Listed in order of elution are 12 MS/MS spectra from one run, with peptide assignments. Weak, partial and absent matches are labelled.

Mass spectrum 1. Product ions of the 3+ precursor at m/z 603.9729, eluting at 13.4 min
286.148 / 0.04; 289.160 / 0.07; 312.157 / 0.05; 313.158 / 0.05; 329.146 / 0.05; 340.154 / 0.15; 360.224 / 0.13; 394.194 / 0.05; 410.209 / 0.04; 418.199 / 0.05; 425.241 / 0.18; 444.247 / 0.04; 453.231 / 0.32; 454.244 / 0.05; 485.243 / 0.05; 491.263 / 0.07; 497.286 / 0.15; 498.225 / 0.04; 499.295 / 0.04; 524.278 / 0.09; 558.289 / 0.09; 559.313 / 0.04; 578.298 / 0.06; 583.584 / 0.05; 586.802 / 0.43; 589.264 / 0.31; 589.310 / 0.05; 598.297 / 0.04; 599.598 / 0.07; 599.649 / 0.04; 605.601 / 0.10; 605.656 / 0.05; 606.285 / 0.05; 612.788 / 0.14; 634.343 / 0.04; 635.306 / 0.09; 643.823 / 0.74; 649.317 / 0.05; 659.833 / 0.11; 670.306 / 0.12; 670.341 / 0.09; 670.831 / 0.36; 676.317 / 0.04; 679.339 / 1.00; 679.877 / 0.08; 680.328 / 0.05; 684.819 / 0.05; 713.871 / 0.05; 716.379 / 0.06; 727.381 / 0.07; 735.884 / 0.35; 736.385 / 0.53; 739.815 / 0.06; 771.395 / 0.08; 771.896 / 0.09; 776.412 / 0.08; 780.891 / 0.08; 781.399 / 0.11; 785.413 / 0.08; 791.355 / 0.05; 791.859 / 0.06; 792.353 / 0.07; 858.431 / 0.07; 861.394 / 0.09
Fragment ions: 360.224 (y4), 497.286 (y5 +H), 634.343 (y6 +H), 771.395 (y7 +H), 858.431 (y8 +S), 558.289 (y11^2+ +GSL), 586.802 (y12^2+ +G), 643.823 (y13^2+ +N), 679.339 (y14^2+ +A), 735.884 (y15^2+ +L), 785.413 (y16^2+ +V), 340.154 (b3 +[Glu->pyro-Glu]-EEV), 453.231 (b4 +L), 524.278 (b5 +A), 578.298 (y12-NH3^2+), 635.306 (y13-NH3^2+), 670.341 (y14-H2O^2+), 670.831 (y14-NH3^2+), 727.381 (y15-NH3^2+), 776.412 (y16-H2O^2+), 312.157 (a3), 425.241 (a4), 598.297 (precursor-NH3^3+), 736.385 (y15^2+ 13C)
Peptide call: [Glu->pyro-Glu]-EEVLANGGSLSHHHGVGK, 0.70

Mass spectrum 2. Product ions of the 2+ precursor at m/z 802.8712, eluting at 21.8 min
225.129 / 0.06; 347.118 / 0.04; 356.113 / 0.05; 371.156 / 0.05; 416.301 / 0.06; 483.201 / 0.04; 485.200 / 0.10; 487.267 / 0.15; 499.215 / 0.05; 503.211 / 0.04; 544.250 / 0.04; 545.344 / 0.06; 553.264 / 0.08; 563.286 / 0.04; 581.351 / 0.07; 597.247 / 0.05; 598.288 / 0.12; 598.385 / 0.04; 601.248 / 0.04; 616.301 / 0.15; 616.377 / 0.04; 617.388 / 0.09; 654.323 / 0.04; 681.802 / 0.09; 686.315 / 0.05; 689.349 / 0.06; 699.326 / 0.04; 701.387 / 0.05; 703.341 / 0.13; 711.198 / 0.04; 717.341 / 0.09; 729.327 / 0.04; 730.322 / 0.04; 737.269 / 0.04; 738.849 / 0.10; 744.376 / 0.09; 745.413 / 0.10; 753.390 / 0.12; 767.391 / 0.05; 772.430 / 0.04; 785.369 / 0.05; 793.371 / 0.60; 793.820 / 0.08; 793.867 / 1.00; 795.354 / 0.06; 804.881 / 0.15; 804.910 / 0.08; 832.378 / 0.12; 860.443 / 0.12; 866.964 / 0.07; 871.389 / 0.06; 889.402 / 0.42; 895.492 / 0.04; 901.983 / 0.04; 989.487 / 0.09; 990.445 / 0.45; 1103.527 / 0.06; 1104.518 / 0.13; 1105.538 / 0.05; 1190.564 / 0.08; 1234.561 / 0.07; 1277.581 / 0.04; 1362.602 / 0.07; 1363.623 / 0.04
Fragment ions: 416.301 (y3 +IRK), 545.344 (y4 +E), 616.377 (y5 +A), 745.413 (y6 +E), 860.443 (y7 +D), 989.487 (y8 +E), 1362.602 (y11 +EDE), 681.802 (y11^2+), 729.327 (b12^2+), 597.247 (b5-H2O), 793.371 (precursor-H2O^2+), 793.867 (precursor-NH3^2+)
Peptide call: QLEDEEDEAEIRK at M+1, 0.75; or QLEEDEDEAEIRK at M+1, 0.10
The order of two neighbouring residues is in doubt.

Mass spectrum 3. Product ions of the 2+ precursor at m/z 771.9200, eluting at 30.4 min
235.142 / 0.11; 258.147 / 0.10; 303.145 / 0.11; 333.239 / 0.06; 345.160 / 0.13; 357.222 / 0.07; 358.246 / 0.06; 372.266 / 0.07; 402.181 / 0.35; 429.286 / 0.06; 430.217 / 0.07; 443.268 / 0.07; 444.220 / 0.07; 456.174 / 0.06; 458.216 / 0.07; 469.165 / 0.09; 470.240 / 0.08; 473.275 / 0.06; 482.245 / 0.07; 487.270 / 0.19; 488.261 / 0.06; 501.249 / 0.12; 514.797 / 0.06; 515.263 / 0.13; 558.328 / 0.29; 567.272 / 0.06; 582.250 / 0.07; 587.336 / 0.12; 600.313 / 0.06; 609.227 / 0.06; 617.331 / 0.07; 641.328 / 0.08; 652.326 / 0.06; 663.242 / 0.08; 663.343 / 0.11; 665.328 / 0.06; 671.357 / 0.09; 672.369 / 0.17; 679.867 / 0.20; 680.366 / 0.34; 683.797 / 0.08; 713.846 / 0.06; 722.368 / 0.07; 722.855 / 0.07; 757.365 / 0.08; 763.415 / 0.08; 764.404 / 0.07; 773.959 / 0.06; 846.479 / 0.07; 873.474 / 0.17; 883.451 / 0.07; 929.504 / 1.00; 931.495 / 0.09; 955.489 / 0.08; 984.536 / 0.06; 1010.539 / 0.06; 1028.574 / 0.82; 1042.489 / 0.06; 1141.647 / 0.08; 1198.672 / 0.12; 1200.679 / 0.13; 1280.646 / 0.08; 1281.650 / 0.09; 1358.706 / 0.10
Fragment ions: 558.328 (y4), 672.369 (y5 +N), 929.504 (y8 +GTV), 1028.574 (y9 +V), 514.797 (y9^2+), 1141.647 (y10 +I), 1198.672 (y11 +G), 1358.706 (y12 +C[Carbamidomethyl]), 679.867 (y12^2+), 345.160 (b3 +LAC[Carbamidomethyl]), 402.181 (b4 +G), 515.263 (b5 +I), 671.357 (b7 +VG), 443.268 (y3-H2O), 487.270 (a5), 763.415 (precursor-NH3^2+), 258.147 (VGT internal), 680.366 (y12^2+ 13C)
Peptide call: LAC[Carbamidomethyl]GIVGTVNPEK[Carbamidomethyl]K, 0.65; or LAC[Carbamidomethyl]GIVGTVNPE[Carbamidomethyl]KK, 0.05
The doubt is over which residue is modified.

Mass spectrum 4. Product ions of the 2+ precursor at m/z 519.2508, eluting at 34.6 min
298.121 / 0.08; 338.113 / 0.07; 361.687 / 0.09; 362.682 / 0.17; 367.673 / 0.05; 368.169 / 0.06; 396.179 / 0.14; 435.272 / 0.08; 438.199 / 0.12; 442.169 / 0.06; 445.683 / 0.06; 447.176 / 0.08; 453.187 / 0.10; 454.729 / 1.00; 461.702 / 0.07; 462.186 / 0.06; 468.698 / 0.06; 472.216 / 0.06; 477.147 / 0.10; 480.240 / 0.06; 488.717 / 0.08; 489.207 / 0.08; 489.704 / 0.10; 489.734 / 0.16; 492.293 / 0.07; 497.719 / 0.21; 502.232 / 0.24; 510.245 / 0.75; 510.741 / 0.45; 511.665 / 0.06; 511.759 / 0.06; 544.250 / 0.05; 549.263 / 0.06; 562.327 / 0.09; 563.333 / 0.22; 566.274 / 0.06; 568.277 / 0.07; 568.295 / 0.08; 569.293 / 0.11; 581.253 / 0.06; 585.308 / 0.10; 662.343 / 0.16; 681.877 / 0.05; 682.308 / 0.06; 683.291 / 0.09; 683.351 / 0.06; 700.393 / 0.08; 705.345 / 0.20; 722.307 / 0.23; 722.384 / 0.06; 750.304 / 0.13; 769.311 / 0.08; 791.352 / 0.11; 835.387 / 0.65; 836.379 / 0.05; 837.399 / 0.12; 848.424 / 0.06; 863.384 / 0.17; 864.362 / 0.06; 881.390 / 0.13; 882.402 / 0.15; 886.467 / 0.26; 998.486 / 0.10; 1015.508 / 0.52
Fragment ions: 435.272 (y3 +FLR), 492.293 (y4 +G), 563.333 (y5 +A), 700.393 (y6 +H), 886.467 (y7 +W), 338.113 (b2 +E[Cation:Na]W), 750.304 (b6), 863.384 (b7 +L), 447.176 (a3), 722.307 (a6), 835.387 (a7), 510.245 (precursor-H2O^2+), 510.741 (precursor-NH3^2+)
Peptide call: EWHAGFLR plus a sodium ion in place of a proton (+21.982 Da), site not determined, 0.35; or EWHAGFIR, carrying a sodium ion in place of a proton (+21.982 Da) at an undetermined site, 0.35
The sequence fits with Ile and with Leu.

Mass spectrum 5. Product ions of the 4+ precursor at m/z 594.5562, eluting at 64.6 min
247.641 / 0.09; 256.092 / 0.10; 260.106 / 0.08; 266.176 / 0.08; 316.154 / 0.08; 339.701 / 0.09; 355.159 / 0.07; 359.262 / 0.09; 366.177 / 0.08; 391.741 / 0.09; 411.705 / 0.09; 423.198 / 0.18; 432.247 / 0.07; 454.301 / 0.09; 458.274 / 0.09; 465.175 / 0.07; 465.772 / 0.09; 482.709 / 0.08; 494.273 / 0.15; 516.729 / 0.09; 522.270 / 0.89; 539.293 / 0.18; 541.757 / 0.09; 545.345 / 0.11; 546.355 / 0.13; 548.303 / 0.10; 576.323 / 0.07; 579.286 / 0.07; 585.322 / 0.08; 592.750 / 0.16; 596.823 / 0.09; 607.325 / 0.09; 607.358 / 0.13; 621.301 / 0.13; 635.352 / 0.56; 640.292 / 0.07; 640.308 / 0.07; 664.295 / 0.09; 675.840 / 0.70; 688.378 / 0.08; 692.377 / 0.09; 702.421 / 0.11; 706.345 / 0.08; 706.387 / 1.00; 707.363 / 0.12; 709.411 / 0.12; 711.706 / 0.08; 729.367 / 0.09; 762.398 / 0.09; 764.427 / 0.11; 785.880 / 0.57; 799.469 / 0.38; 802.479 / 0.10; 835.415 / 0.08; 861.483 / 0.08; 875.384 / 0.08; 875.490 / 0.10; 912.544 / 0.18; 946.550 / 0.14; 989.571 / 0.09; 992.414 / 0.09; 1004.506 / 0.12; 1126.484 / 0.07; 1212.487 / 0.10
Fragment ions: 359.262 (y3 +LVK), 545.345 (y4 +W), 539.293 (y9^2+), 675.840 (y12^2+ +GTD), 785.880 (y14^2+ +GY), 835.415 (y15^2+ +V), 366.177 (b3 +LDH), 423.198 (b4 +G), 522.270 (b5 +V), 635.352 (b6 +L), 706.387 (b7 +A), 688.378 (b7-H2O), 494.273 (a5), 607.358 (a6), 465.175 (DYW internal)
Peptide call: LDHGVLAVGYGTDS[Dehydrated]GKDYWLVK, 0.20; or LDHGVLAVGYGTDSGKD[Dehydrated]YWLVK, 0.15
The doubt is over which residue is modified.

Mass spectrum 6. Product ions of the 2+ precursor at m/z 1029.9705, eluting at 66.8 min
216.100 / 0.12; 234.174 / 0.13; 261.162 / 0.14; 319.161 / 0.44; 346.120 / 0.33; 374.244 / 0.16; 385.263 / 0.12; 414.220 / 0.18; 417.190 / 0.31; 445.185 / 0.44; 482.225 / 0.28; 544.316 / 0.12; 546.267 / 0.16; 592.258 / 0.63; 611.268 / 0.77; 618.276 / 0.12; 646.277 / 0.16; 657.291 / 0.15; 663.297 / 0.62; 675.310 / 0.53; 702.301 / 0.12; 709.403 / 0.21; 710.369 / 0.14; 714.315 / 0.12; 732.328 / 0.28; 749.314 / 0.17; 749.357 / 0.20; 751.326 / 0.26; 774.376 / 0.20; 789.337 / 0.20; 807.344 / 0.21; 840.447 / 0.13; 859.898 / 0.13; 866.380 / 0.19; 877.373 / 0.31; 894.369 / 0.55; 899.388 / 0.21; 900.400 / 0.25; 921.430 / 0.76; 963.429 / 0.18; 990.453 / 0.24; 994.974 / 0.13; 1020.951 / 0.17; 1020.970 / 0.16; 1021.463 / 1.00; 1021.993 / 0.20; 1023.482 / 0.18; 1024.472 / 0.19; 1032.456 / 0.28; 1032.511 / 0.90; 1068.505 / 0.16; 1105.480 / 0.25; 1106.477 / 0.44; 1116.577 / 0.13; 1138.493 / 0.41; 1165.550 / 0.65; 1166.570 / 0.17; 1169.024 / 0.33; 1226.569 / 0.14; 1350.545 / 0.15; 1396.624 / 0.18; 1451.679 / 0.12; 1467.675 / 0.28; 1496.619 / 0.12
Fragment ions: nothing assigned
Peptide call: no reliable match

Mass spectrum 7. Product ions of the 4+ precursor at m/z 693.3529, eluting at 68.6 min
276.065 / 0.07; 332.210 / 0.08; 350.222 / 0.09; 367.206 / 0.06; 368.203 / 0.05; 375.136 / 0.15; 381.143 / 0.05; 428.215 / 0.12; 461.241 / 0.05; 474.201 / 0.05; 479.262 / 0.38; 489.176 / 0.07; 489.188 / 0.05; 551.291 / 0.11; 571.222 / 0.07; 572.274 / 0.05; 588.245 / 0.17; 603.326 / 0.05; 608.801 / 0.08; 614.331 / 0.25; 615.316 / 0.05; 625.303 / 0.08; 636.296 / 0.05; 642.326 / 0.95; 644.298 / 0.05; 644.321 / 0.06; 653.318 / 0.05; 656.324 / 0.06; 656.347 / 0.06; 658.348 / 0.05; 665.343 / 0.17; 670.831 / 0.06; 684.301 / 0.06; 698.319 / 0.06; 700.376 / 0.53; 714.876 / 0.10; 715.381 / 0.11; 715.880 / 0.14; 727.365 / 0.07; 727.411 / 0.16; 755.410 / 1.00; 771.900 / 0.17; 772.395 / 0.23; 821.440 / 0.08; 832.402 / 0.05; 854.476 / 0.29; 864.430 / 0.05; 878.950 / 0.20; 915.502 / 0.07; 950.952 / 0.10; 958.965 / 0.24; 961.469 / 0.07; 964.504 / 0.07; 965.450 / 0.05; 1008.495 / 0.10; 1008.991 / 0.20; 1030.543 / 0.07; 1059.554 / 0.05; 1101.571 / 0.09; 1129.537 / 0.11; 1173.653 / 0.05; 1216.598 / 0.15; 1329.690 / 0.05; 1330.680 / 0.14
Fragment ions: nothing assigned
Peptide call: unidentified

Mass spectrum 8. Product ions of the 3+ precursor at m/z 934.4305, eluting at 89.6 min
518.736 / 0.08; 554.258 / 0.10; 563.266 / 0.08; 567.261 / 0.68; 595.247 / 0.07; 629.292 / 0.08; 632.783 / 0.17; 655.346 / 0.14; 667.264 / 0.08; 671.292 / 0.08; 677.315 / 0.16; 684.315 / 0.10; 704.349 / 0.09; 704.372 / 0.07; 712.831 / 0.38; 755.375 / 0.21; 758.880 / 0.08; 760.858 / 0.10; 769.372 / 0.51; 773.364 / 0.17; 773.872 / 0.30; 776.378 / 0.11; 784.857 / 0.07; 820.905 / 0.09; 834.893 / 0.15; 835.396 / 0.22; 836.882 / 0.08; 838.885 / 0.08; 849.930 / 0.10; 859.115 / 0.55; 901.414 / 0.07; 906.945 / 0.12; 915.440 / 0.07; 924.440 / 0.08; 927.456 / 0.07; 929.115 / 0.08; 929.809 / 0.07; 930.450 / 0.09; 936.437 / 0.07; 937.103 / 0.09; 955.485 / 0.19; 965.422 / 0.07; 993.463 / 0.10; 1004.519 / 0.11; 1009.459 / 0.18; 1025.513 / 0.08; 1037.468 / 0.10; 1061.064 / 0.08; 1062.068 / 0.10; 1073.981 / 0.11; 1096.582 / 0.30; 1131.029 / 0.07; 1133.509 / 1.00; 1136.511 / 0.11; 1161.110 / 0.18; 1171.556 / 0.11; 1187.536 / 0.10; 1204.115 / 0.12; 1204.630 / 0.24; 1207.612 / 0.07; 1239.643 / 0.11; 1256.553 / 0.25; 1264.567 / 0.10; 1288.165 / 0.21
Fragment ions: 965.422 (y8), 518.736 (y9^2+ +A), 1133.509 (y10 +P), 567.261 (y10^2+), 1264.567 (y11 +M), 632.783 (y11^2+), 773.364 (y14^2+ +PAL), 838.885 (y15^2+ +M), 1073.981 (y19^2+), 1187.536 (y21^2+ +NL), 655.346 (b7), 1256.553 (b12), 1037.468 (b10-NH3), 773.872 (y14^2+ 13C)
Peptide call: LAGDANLEFTAMPALMPAEVQMDSEK with a sodium ion in place of a proton (+21.982 Da) (unlocalised), 0.40

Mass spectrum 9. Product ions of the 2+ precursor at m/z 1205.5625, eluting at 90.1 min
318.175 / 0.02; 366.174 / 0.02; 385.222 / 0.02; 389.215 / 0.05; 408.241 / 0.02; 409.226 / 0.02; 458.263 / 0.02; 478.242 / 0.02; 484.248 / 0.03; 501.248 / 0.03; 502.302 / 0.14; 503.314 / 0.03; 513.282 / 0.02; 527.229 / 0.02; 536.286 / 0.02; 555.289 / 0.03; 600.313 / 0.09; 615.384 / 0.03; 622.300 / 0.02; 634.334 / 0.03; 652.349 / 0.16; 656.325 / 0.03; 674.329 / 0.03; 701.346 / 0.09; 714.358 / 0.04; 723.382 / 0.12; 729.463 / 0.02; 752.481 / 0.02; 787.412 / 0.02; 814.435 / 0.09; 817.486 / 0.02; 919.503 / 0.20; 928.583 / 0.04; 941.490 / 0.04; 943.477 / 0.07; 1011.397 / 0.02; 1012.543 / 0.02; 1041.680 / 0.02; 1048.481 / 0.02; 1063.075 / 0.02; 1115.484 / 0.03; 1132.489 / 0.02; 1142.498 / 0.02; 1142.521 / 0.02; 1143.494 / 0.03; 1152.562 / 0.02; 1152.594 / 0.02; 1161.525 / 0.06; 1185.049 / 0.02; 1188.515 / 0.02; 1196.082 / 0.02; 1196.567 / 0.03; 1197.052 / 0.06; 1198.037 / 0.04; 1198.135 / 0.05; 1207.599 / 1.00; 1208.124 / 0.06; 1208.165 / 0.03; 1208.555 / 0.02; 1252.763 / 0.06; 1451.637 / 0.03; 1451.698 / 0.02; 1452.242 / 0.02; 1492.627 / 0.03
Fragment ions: 555.289 (y5), 652.349 (y6 +P), 723.382 (y7 +A), 919.503 (y9 +PV), 1048.481 (y18^2+), 501.248 (b5), 600.313 (b6 +V), 714.358 (b7 +N), 1115.484 (b10 +TYD[Cation:Na]), 1161.525 (y21-NH3^2+), 1196.567 (precursor-H2O^2+), 1197.052 (precursor-NH3^2+), 385.222 (VWV internal)
Peptide call: AGSVWVNTYDNFDPVAPFGGFK and a sodium ion in place of a proton (+21.982 Da), position not fixed by the fragments, 0.40

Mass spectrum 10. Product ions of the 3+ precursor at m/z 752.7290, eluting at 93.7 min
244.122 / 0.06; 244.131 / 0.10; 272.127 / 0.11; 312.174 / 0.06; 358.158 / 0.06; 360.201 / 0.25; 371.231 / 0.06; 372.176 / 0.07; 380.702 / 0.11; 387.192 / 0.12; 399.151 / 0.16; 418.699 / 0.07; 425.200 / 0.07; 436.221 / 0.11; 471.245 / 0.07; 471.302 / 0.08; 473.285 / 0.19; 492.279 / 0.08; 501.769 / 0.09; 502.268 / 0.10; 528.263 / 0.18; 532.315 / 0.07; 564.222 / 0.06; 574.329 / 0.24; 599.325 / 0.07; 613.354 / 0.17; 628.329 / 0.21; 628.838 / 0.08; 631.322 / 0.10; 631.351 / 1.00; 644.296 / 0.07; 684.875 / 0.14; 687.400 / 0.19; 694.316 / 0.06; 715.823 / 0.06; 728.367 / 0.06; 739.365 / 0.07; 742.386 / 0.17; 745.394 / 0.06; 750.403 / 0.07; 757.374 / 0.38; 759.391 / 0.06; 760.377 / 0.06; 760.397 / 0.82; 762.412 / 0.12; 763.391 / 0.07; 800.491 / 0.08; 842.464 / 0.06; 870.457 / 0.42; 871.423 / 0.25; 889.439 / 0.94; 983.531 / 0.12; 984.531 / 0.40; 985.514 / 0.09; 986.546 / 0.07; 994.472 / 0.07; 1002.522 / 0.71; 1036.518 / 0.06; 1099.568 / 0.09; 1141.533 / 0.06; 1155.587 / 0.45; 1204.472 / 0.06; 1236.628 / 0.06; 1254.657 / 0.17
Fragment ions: nothing assigned
Peptide call: no peptide assigned

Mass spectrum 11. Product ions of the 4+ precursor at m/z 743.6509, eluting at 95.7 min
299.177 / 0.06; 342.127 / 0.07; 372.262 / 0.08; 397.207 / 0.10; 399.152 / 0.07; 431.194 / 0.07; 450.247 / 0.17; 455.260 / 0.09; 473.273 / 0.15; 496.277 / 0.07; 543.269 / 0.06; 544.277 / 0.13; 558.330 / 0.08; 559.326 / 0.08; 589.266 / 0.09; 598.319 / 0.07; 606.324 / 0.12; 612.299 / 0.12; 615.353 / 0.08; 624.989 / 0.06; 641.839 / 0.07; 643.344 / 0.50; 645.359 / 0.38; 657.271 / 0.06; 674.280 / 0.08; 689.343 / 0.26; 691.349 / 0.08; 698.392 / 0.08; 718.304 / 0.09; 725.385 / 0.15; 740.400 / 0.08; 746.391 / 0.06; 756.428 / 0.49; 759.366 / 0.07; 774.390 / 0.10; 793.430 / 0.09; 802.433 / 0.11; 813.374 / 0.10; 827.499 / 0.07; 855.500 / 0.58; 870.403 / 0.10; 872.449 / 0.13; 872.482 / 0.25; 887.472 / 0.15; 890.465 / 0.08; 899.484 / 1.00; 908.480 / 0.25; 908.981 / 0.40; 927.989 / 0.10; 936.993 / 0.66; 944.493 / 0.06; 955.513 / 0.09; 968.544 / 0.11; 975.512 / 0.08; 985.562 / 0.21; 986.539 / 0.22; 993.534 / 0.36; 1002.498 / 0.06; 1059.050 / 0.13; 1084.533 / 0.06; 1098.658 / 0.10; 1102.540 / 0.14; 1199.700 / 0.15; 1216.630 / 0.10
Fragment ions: nothing assigned
Peptide call: none found

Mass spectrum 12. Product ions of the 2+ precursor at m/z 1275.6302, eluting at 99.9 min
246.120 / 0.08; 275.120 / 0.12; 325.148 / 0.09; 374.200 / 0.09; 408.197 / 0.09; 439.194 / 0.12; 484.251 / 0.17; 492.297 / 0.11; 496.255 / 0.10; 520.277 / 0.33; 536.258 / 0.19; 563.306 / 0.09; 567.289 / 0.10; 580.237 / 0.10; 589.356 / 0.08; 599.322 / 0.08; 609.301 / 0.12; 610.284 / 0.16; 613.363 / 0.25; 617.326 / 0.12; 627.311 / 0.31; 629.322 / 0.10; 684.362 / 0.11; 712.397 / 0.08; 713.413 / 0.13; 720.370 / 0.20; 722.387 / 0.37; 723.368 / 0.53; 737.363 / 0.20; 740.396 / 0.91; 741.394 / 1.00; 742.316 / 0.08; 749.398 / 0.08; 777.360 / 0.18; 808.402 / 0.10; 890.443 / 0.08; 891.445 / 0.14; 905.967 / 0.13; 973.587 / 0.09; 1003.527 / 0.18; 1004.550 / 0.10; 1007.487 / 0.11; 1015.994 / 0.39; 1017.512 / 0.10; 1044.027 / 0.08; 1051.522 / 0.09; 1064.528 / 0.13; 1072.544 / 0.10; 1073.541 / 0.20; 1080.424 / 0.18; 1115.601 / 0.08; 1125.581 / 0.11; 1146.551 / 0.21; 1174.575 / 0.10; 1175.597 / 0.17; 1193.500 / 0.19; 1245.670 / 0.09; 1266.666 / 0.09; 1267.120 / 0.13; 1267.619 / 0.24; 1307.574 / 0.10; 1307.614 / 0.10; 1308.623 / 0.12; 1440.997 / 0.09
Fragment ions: 1080.424 (y9), 1193.500 (y10 +L), 1072.544 (y18^2+), 1174.575 (y20^2+ +GF), 777.360 (b7), 890.443 (b8 +L), 1003.527 (b9 +I), 1267.120 (precursor-NH3^2+), 1267.619 (precursor-NH3^2+ 13C)
Peptide call: TTGFVPC[Propionamide]LIQIILNEQC[Carbamidomethyl]DMGAR, 0.35

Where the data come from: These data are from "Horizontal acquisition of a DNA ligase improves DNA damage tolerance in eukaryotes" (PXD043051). Taxonomy: Adineta vaga. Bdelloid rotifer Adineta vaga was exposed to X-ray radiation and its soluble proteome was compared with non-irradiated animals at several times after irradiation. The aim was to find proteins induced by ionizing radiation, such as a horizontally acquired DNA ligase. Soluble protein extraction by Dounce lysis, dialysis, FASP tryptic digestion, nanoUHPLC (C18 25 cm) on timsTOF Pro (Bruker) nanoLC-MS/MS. Experimental condition: material: whole animal soluble protein extract. The digesting enzyme was trypsin. The instrument used was timsTOF Pro.